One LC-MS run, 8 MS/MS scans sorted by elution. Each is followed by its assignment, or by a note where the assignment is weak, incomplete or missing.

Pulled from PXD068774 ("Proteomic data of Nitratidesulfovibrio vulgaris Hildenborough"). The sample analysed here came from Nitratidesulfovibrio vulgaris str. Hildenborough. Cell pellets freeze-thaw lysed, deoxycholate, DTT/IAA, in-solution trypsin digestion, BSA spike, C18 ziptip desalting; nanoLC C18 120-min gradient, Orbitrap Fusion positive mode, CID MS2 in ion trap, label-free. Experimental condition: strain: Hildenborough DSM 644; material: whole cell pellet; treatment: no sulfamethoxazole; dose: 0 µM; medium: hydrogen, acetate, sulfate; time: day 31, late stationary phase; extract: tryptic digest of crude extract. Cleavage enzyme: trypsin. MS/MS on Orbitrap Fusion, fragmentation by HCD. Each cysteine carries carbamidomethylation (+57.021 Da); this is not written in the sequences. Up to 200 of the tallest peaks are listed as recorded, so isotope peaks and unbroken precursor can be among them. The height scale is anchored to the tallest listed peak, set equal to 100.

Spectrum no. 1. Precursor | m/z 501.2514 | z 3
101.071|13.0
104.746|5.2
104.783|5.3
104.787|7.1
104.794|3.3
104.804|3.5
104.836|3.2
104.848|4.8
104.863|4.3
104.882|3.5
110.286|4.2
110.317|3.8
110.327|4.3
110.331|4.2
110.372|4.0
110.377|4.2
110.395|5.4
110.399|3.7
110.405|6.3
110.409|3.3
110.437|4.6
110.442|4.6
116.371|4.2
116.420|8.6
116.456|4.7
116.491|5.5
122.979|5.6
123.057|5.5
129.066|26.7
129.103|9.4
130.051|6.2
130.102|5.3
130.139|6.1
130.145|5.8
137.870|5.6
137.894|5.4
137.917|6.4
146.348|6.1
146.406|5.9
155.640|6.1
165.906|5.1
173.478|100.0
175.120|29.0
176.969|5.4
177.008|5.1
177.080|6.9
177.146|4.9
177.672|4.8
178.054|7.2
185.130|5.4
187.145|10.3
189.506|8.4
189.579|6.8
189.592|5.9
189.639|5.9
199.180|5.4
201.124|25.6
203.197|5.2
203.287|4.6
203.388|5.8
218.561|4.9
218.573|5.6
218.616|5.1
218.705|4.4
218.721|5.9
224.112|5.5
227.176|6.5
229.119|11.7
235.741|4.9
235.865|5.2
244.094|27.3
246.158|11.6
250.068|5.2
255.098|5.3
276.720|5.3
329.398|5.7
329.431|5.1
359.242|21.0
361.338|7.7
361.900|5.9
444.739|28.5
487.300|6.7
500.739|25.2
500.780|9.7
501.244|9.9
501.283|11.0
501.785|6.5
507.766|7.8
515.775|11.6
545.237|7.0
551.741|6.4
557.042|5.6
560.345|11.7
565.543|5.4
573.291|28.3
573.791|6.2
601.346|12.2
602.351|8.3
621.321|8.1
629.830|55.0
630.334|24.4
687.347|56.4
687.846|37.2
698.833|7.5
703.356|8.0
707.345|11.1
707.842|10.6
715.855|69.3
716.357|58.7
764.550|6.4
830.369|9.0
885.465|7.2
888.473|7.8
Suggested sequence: AGDIDRGTDNQLAR (prob. 0.99)
Explained intensity: 43%
Taxon: Nitratidesulfovibrio vulgaris
Measured neutral mass: 1500.732 Da
Interpreted peaks:
101.071 a2
129.066 b2
175.120 y1
244.094 b3
246.158 y2
359.242 y3
487.300 y4
515.775 y9++
573.291 y10++
573.791 y10++ iso1
601.346 y5
602.351 y5 iso1
621.321 y11-NH3++
629.830 y11++
630.334 y11++ iso1
687.347 y12++
687.846 y12++ iso1
707.345 y13-NH3++
707.842 y13-NH3++ iso1
715.855 y13++
716.357 y13++ iso1

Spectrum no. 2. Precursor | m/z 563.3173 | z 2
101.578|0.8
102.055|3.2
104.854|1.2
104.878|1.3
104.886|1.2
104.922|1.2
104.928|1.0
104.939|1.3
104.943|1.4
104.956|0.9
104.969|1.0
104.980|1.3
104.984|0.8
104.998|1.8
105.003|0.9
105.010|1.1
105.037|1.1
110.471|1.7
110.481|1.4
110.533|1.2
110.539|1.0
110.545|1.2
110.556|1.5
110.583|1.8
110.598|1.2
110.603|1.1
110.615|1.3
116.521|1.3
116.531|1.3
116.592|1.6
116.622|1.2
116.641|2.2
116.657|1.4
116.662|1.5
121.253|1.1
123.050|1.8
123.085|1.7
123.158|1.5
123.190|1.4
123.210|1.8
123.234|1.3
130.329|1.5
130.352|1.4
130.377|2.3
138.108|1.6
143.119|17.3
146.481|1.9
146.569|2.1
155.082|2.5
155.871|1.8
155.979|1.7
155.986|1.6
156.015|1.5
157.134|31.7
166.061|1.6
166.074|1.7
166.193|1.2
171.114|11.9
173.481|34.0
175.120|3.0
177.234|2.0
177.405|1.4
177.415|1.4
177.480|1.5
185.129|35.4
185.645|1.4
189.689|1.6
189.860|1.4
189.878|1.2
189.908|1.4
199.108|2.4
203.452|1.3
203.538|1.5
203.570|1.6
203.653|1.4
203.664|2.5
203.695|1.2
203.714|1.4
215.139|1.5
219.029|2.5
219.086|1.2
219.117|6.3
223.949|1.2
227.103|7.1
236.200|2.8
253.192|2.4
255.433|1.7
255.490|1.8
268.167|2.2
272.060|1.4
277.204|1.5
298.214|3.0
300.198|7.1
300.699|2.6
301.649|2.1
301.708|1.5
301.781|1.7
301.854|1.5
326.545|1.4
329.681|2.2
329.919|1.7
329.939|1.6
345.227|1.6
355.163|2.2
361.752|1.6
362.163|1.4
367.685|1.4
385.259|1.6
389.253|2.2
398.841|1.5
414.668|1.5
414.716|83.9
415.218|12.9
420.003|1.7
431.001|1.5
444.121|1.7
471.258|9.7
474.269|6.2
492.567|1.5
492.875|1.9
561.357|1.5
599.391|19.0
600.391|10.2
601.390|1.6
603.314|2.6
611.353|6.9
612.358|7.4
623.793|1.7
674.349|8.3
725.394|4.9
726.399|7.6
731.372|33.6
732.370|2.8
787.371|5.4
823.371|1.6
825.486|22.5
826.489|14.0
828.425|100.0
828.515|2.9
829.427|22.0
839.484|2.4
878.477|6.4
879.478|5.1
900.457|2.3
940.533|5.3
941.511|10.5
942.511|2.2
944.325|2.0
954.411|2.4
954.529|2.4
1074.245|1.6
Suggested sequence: AILPGAEEAVR (prob. 0.99)
Explained intensity: 50%
Taxon: Nitratidesulfovibrio vulgaris
Measured neutral mass: 1124.620 Da
Interpreted peaks:
102.055 imm E
155.082 internal PG
157.134 a2
175.120 y1
185.129 b2
268.167 internal LPG
298.214 b3
345.227 y3
355.163 internal PGAE
414.716 y8++
415.218 y8++ iso1
471.258 y9++
474.269 y4
603.314 y5
674.349 y6
731.372 y7
732.370 y7 iso1
828.425 y8
829.427 y8 iso1
941.511 y9
942.511 y9 iso1
Likely interfering peptide: GIEPEPLTLR [z=2] - b2 171.114, y3 389.253, y5 599.391, y7 825.486, y8 954.529

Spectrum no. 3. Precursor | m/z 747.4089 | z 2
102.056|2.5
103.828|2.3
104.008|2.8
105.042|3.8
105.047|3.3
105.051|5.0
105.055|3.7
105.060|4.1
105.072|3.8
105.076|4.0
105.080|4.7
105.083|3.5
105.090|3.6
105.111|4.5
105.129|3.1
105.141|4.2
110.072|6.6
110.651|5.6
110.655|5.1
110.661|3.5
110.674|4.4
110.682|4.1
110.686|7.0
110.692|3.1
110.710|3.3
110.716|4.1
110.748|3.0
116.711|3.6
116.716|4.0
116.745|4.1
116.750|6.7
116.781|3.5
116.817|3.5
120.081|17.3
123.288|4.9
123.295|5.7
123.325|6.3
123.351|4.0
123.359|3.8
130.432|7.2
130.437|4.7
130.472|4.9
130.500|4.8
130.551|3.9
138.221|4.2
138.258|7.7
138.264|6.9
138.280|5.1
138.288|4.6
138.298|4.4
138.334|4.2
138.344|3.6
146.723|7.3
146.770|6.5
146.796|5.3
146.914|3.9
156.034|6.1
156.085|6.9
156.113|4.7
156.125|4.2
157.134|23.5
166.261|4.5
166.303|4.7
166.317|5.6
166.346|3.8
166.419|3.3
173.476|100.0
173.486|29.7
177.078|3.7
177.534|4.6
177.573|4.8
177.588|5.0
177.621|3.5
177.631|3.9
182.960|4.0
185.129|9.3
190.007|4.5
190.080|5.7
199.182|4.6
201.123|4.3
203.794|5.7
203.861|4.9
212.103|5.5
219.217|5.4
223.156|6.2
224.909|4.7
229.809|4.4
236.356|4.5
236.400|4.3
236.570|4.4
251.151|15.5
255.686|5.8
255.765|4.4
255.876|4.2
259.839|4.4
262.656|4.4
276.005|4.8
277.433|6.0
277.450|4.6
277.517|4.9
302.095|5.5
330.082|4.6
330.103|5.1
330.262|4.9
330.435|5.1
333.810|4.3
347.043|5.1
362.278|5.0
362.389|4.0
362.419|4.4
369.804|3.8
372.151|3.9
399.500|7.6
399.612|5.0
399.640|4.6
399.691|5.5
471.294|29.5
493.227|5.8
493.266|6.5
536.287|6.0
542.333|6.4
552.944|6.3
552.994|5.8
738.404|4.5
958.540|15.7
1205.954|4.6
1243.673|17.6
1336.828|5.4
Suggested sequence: HLGIDPAAQPFTVK (prob. 0.60); alternatively another sequence or form (prob. 0.40)
Measured neutral mass: 1492.803 Da
Interpreted peaks:
110.072 imm H
120.081 imm F
223.156 a2
251.151 b2
536.287 b5
738.404 parent-H2O++
958.540 y9
1243.673 y12

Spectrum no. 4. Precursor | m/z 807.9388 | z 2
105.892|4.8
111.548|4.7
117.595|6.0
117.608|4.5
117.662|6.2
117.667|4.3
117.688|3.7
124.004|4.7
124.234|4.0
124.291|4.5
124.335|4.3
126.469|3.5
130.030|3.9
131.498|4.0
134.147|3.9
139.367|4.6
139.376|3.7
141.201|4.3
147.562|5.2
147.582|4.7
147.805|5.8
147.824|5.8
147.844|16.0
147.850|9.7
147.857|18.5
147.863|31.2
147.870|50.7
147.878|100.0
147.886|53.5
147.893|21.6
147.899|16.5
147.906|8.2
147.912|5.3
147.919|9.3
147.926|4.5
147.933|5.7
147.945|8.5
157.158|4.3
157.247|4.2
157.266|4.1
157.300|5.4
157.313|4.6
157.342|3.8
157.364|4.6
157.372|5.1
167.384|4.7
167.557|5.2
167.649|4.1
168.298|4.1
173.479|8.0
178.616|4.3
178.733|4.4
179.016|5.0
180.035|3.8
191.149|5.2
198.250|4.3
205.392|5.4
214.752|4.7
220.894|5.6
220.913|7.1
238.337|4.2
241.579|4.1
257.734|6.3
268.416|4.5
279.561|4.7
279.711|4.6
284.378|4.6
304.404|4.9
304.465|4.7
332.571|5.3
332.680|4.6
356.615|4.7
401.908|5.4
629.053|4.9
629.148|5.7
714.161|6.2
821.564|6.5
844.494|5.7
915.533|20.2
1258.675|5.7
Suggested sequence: ATLADDIATLDLNIR (prob. 0.60); alternatively another sequence or form (prob. 0.40)
Measured neutral mass: 1613.863 Da
Interpreted peaks:
844.494 y7
915.533 y8
1258.675 y11

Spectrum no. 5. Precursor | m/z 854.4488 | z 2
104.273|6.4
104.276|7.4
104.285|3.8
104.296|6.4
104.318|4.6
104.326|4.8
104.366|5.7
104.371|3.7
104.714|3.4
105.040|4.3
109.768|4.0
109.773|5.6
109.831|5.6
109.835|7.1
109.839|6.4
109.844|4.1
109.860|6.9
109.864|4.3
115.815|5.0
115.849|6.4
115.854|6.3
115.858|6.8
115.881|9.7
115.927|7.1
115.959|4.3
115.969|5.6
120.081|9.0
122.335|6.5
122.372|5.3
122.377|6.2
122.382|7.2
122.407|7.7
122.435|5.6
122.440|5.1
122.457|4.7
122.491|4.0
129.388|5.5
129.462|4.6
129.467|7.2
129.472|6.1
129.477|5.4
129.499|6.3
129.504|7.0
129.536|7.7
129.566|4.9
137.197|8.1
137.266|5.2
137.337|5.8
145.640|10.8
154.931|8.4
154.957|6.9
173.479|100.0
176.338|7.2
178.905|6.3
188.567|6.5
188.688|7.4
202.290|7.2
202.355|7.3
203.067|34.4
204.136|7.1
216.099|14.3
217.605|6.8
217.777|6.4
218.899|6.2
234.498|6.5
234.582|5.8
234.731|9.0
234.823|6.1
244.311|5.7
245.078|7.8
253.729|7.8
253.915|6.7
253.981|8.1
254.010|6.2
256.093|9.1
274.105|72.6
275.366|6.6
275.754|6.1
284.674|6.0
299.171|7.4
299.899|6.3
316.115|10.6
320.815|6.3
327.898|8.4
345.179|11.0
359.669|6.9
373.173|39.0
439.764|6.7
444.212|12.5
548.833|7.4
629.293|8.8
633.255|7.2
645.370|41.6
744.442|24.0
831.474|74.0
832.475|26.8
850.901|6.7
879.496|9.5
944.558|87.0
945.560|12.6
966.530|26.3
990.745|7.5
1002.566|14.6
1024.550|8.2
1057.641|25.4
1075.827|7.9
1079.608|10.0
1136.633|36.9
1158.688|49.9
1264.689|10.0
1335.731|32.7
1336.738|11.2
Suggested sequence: SFDEATLLSVGNVLSR (prob. 0.90)
Explained intensity: 27%
Taxon: Nitratidesulfovibrio vulgaris
Measured neutral mass: 1706.883 Da
Interpreted peaks:
120.081 imm F
316.115 internal DEA
633.255 b6-H2O
645.370 y6
744.442 y7
831.474 y8
832.475 y8 iso1
944.558 y9
945.560 y9 iso1
1057.641 y10
1158.688 y11

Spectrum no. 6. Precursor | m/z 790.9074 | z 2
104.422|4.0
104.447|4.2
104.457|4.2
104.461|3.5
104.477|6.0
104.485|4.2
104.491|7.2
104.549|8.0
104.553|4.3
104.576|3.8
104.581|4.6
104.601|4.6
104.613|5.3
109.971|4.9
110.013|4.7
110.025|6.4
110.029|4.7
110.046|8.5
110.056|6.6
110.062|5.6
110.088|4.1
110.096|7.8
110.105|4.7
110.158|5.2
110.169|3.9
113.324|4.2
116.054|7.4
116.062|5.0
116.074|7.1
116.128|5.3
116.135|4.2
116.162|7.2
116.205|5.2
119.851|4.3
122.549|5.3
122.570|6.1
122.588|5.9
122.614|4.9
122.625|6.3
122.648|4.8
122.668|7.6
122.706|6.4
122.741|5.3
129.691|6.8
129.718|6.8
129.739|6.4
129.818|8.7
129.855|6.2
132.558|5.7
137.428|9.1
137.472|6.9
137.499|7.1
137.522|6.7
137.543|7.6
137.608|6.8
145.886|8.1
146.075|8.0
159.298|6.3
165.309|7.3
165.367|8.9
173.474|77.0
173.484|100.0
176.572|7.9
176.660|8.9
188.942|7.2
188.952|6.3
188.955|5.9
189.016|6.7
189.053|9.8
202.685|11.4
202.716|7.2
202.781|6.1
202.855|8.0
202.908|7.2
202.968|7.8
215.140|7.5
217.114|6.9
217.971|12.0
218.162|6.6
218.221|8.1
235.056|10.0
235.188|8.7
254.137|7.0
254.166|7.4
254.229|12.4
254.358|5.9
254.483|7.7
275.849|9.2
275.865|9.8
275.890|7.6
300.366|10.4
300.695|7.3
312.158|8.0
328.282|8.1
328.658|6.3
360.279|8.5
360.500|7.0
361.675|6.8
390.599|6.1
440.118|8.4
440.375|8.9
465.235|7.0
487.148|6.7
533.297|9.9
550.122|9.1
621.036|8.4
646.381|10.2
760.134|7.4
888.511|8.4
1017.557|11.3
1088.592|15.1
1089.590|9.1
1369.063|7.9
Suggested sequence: ITDYAEELLADLSK (prob. 0.90)
Explained intensity: 8%
Taxon: Nitratidesulfovibrio vulgaris
Measured neutral mass: 1579.800 Da
Interpreted peaks:
215.140 b2
312.158 b3-H2O
533.297 y5
646.381 y6
888.511 y8
1017.557 y9
1088.592 y10
1089.590 y10 iso1

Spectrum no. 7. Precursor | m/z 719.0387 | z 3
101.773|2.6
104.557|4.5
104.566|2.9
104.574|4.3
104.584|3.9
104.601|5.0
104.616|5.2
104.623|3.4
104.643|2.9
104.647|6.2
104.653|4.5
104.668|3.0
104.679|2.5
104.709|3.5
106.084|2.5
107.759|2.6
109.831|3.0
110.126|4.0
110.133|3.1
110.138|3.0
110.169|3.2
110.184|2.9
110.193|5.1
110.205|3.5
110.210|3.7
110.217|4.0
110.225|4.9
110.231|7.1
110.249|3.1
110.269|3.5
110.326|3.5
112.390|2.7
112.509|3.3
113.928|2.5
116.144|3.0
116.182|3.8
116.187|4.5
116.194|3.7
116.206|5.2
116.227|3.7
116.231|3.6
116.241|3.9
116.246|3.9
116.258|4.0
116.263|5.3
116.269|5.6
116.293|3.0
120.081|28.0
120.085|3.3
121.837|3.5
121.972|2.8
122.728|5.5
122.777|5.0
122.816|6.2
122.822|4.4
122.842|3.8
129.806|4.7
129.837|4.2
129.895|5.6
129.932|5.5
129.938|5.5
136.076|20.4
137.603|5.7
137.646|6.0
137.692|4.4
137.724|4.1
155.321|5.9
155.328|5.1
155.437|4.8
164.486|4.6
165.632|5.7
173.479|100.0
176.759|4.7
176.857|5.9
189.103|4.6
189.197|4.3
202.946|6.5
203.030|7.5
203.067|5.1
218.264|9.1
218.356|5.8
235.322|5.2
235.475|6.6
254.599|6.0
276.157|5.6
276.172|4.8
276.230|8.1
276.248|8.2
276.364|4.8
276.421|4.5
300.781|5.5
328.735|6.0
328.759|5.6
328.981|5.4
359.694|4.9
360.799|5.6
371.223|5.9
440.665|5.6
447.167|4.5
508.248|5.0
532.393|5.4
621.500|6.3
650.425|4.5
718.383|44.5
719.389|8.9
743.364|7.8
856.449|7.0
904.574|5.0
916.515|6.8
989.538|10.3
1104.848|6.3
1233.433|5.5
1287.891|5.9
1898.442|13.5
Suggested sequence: DIKEQEIYFGTLPLMTEK (prob. 0.90)
Explained intensity: 13%
Taxon: Nitratidesulfovibrio vulgaris
Measured neutral mass: 2154.094 Da
Interpreted peaks:
120.081 imm F
136.076 imm Y
189.103 y3++
276.157 y2
359.694 y6++
508.248 y4
743.364 b6
856.449 b7
989.538 y9

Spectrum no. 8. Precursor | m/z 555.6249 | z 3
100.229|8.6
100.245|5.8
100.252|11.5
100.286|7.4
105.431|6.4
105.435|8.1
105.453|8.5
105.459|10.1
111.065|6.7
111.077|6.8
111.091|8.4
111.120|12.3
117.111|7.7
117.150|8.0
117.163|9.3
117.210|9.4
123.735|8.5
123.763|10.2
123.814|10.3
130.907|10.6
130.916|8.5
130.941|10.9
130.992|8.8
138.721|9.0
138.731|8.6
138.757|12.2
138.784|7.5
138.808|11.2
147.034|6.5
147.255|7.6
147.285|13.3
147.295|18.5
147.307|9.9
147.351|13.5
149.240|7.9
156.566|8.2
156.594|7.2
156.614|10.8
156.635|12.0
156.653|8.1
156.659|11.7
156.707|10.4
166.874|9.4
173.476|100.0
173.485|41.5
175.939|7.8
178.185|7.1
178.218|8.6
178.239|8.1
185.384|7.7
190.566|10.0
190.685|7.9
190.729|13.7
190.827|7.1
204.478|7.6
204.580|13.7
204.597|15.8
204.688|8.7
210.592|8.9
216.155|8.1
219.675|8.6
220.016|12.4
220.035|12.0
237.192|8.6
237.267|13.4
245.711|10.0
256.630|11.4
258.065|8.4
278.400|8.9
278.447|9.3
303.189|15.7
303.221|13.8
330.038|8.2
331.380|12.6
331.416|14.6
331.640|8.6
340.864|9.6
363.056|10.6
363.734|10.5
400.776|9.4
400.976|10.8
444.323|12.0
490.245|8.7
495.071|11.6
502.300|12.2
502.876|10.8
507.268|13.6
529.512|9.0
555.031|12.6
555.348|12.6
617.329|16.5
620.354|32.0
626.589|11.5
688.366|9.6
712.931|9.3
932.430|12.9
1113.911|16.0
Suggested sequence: LGHAGAILDEADGGIAGK (prob. 0.90)
Explained intensity: 9%
Taxon: Nitratidesulfovibrio vulgaris
Measured neutral mass: 1663.853 Da
Interpreted peaks:
502.300 y6
507.268 b6
617.329 y7
620.354 b7
688.366 y8
932.430 y10